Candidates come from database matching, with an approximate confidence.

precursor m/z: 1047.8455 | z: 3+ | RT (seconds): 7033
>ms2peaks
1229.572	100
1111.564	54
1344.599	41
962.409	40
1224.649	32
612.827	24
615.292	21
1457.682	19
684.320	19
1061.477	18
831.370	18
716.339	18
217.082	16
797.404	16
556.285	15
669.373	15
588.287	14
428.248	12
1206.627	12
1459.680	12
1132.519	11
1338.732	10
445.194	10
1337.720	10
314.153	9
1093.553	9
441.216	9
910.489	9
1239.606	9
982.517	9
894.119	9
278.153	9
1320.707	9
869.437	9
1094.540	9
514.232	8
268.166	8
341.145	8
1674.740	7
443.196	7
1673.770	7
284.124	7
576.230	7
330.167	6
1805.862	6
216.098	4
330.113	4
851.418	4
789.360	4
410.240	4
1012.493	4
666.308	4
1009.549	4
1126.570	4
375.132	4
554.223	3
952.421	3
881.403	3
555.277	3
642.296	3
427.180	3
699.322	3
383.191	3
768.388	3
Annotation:
y2 +MK 278.153
y3 +Y 441.216
y4 +F 588.287
y5 +Q 716.339
y6 +D 831.370
y7 +M 962.409
y8 +V 1061.477
y9 +A 1132.519
y10 +P 1229.572
y10 2+ 615.292
y11 +D 1344.599
y12 +L 1457.682
y14 +SE 1673.770
b4 428.248
b7 +PDQ 768.388
b8 +T 869.437
b9 +L 982.517
b10 +E 1111.564
b11 +I 1224.649
b12 +L 1337.720
y5-NH3 699.322
b4-H2O 410.240
b8-H2O 851.418
b10-H2O 1093.553
b10-NH3 1094.540
b11-H2O 1206.627
b12-NH3 1320.707
int. SQ 216.098
int. SE 217.082
int. PAV 268.166
int. DPA 284.124
int. SEL 330.167
int. QPD 341.145
int. MDQ 375.132
int. DPAV 383.191
int. SELD 445.194
int. PAVMD 514.232
int. DQFY 554.223
int. PDQTL 555.277
int. PAVMDQ 642.296
int. PDQTLE 684.320
b12 13C 1338.732
Candidates:
* VISQPDQTLEILMSELDPAVMDQFYMK | 99%
Modified residues: none
Elemental formula: C139H221N31O45S3
Calculated monoisotopic mass: 3140.5120 Da
Mass error: +0.9 ppm
Matched intensity: 78%
Neutral mass: 3140.515 Da
Residues whose order the peaks leave open: V1-Q4, P5-Q7, S14-E15, M26-K27

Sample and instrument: The sample was obtained from Homo sapiens. Recorded for this sample: material: cells; genotype: EGFR S1039A; treatment: EGF; extract: EGFR immunoprecipitate; method: AP-MS, Q Exactive. Enzyme used for proteolysis: trypsin. Fragmentation | HCD.